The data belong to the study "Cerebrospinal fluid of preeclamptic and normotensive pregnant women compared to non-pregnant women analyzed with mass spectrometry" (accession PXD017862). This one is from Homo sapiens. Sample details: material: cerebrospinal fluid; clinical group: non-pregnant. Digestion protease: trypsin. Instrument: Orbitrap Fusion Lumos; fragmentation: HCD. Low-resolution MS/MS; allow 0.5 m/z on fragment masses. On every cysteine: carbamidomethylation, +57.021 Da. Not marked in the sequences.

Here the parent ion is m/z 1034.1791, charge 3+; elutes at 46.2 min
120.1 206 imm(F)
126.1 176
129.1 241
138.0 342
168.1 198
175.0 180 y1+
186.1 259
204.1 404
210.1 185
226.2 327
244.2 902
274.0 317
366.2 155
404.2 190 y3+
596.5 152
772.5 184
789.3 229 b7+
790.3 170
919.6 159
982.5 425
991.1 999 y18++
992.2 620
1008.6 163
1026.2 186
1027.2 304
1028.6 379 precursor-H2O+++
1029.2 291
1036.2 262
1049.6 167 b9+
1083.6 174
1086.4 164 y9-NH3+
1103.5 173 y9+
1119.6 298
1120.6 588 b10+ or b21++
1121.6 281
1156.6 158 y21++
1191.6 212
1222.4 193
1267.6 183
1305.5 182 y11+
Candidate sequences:
- KLSEN(+0.98)TDFLAPGVSSFTDSNQQESITKR - 65%
- KLSENTDFLAPGVSSFTDSNQQESITKR as its M+1 isotope - 10%
A deamidated peptide is hard to tell from a heavier isotope of the unmodified one.
Neutral mass: 3099.515 Da